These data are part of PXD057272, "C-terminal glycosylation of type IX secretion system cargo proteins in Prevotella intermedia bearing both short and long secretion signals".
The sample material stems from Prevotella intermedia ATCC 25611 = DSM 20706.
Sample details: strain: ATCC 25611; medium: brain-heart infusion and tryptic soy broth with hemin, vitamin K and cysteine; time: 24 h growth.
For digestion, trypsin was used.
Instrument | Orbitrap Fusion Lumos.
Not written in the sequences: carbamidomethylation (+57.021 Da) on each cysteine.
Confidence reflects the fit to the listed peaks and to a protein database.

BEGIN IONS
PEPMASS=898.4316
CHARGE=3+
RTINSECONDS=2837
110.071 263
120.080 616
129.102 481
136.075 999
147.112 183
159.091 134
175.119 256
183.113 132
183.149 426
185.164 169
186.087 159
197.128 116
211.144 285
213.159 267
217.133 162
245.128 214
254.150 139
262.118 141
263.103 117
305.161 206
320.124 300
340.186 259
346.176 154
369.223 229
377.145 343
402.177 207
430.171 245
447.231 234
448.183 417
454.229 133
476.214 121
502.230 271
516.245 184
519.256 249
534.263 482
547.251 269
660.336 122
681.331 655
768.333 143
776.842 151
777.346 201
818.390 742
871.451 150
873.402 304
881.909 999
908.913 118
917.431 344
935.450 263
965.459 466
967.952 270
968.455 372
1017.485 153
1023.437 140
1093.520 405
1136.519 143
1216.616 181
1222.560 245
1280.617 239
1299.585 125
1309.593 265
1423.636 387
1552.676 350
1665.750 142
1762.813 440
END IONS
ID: AGGFDVLVTAPIENSEQFHFSGQSR, good, 90%
Modified residues: none; Elemental formula: C119H177N33O39; Calculated monoisotopic mass: 2692.2881 Da; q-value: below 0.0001; Residues whose order the peaks leave open: A1-G3, F4-D5, G22-S24
Explained peaks: {"110.071": "Imm-H", "120.080": "Imm-F", "175.119": "y1", "183.149": "internal PI-CO", "185.164": "internal VL-CO", "186.087": "b3", "211.144": "internal PI", "213.159": "internal VL", "262.118": "internal GGF", "263.103": "internal FD", "320.124": "internal GFD", "340.186": "internal PIE", "377.145": "internal GGFD", "430.171": "b5-H2O", "447.231": "y4", "448.183": "b5", "454.229": "internal PIEN", "519.256": "a6", "534.263": "y5", "547.251": "b6", "660.336": "b7", "681.331": "y6", "768.333": "y13-NH3²⁺", "776.842": "y13²⁺", "777.346": "y13²⁺+i", "818.390": "y7", "873.402": "y15-NH3²⁺", "881.909": "y15²⁺", "908.913": "y16-NH3²⁺", "917.431": "y16²⁺", "965.459": "y8", "967.952": "y17²⁺", "968.455": "y17²⁺+i", "1017.485": "y18²⁺", "1093.520": "y9", "1222.560": "y10", "1309.593": "y11", "1423.636": "y12", "1552.676": "y13", "1665.750": "y14", "1762.813": "y15"}
Further peaks fit a co-eluting peptide: ASDGKTNYEGLYIPFTPTSIM(+15.99)DGAK, 3+, precursor 898.09. Ions: y1 147.112, y9 935.450, b10 1023.437, b11 1136.519, y12 1280.617, b12 1299.585